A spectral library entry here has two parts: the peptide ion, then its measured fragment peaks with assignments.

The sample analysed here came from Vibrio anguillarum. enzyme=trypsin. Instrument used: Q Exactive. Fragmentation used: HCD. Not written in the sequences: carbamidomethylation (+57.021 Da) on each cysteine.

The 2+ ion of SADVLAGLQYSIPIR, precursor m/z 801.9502
120.081 = 217
129.103 = 302
131.082 = 133 (a2)
136.076 = 298 (Imm-Y)
147.113 = 89
159.077 = 230 (b2)
159.092 = 141
169.134 = 135
171.149 = 307
175.119 = 531 (y1)
180.102 = 383
181.109 = 82
183.150 = 99
185.129 = 127 (internal-LA)
185.165 = 137 (internal-VL-CO)
187.108 = 198 (internal-DV-CO)
197.129 = 221
199.144 = 468
201.124 = 157 (internal-SI)
209.104 = 78
213.160 = 158 (internal-VL)
215.103 = 113 (internal-DV)
225.123 = 90
228.134 = 86
235.108 = 83
242.150 = 98 (internal-LQ)
253.093 = 137
258.145 = 82
261.127 = 141
274.104 = 999 (b3)
293.114 = 102
312.229 = 182
332.164 = 126
345.177 = 277 (a4)
354.165 = 103
355.161 = 93 (b4-H2O)
362.204 = 138
368.229 = 145 (y3-NH3)
373.172 = 257 (b4)
385.256 = 619 (y3)
454.246 = 105
475.288 = 113
486.257 = 77 (b5)
498.340 = 103 (y4)
534.268 = 136
546.325 = 92
583.393 = 179
584.396 = 182
585.367 = 78 (y5)
588.851 = 191
677.290 = 159
748.436 = 206 (y6)
792.440 = 79
811.523 = 101
876.496 = 207 (y7)
923.602 = 84
924.608 = 119
928.526 = 160
989.583 = 78 (y8)
1038.632 = 115
1039.641 = 196
1046.602 = 516 (y9)
1117.639 = 347 (y10)
1230.726 = 183 (y11)
Confidence: 99%

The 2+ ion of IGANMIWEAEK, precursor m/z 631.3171
87.056 = 167 (Imm-N)
87.100 = 69
104.053 = 245 (Imm-M)
120.081 = 174
129.066 = 83 (internal-GA)
129.102 = 299 (y1-H2O)
130.086 = 181 (y1-NH3)
143.118 = 224 (a2)
147.113 = 360 (y1)
159.092 = 123 (Imm-W)
159.113 = 398
170.092 = 80
171.113 = 999 (b2)
173.129 = 112
175.119 = 131
183.113 = 137
186.087 = 282 (internal-AN)
187.108 = 115
197.129 = 124
201.123 = 84
217.137 = 71
218.096 = 103 (internal-NM-CO)
229.093 = 85
240.134 = 99
242.150 = 114 (b3)
243.109 = 211 (internal-GAN)
246.090 = 84 (internal-NM)
258.145 = 180 (y2-H2O)
276.156 = 179 (y2)
298.151 = 190
300.171 = 121 (internal-IW)
311.171 = 243
316.129 = 186 (internal-WE)
339.166 = 95 (b4-NH3)
347.193 = 423 (y3)
356.193 = 78 (b4)
359.176 = 73 (internal-NMI)
374.149 = 148 (internal-GANM)
387.166 = 104 (internal-WEA)
394.178 = 89
394.208 = 79
411.236 = 110
442.212 = 238
452.207 = 74
452.703 = 84
458.223 = 91 (y4-H2O)
476.235 = 224 (y4)
487.235 = 84 (b5)
493.726 = 229
507.722 = 68
508.223 = 124
516.729 = 433
543.261 = 390
566.263 = 532 (y10-NH3^2+)
621.304 = 70
621.800 = 137
662.315 = 566 (y5)
752.355 = 73
775.399 = 309 (y6)
787.872 = 83
853.391 = 89
906.439 = 100 (y7)
1020.482 = 74 (y8)
1148.541 = 119 (y10)
Confidence: 99%